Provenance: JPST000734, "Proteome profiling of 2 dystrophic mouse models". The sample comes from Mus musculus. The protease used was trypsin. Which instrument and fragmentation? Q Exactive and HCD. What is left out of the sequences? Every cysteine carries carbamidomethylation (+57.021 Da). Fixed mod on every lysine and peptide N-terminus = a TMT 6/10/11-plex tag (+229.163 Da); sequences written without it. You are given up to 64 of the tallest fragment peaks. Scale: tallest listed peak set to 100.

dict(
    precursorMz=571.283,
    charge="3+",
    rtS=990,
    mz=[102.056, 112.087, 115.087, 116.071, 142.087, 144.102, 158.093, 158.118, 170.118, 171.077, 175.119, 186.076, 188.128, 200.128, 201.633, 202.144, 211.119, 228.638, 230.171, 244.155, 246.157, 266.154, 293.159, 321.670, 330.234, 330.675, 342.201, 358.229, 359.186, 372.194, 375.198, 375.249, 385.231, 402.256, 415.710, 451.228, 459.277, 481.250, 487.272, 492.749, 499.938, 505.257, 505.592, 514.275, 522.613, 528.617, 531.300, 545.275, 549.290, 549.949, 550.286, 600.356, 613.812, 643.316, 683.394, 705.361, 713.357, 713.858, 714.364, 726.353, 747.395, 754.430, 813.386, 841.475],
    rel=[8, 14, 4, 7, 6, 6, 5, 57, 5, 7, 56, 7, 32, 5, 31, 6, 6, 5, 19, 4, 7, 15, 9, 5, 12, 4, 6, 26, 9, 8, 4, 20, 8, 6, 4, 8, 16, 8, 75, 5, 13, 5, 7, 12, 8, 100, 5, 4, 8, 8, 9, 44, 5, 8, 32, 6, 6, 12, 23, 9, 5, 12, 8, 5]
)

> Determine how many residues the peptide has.
The peptide has 12 residues.

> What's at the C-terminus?
It is arginine (R).

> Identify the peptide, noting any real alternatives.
{"QELM[Oxidation]ASM[Oxidation]EEARR": "99%"}

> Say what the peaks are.
102.056 Imm-E | 112.087 Imm-R-NH3 | 158.093 y1-NH3 | 175.119 y1 | 201.633 y3²⁺ | 230.171 tag ion | 266.154 y4²⁺ | 321.670 y5-H2O²⁺ | 330.234 a1 | 330.675 y5²⁺ | 358.229 b1 | 385.231 y3-NH3 | 402.256 y3 | 459.277 a2 | 487.272 b2 | 514.275 y4-NH3 | 531.300 y4 | 549.949 p-CH4SO³⁺ | 550.286 p-CH4SO³⁺ iso1 | 600.356 b3 | 643.316 y5-NH3 | 683.394 b4-CH4SO | 747.395 b4 | 754.430 b5-CH4SO

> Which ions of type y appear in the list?
y1, y3, y4 and y5.

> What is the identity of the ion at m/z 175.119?
m/z 175.119 is assigned as y1, that is, the last residue (R), charge 1+.

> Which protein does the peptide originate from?
Plectin (Plec, Q9QXS1), residues 2691 to 2702.